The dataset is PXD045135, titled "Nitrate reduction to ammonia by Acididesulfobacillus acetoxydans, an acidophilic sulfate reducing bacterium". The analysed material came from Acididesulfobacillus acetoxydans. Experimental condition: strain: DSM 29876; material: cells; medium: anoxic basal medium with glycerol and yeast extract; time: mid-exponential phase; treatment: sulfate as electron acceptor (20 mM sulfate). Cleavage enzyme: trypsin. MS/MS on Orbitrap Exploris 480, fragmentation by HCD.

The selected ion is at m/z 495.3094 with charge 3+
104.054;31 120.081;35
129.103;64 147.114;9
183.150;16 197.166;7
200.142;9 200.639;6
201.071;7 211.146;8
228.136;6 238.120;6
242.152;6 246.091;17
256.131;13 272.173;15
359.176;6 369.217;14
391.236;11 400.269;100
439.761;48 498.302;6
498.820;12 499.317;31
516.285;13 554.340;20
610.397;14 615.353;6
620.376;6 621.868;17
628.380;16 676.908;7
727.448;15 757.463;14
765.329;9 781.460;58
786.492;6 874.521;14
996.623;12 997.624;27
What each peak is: 147.114 y1; 400.269 y3; 200.639 y3++; 628.380 y5; 727.448 y6; 874.521 y7; 621.868 y11++; 610.397 b6; 757.463 b7; 129.103 y1-H2O; 238.120 PSA-H2O internal; 256.131 PSA internal; 369.217 LPSA internal; 516.285 PSALF internal; 615.353 PSALFV internal; 120.081 immonium F
Sequence: KLPSALFVIDPRK
Est. probability: 0.99
Lower-ranked matches: none in contention
Calculated mass: 1482.8922 Da
Precursor mass error: +9.5 ppm
Organism: Acididesulfobacillus acetoxydans
Order not fixed by the main ion series: K1-L2, P3-L6, I9-D10, P11-R12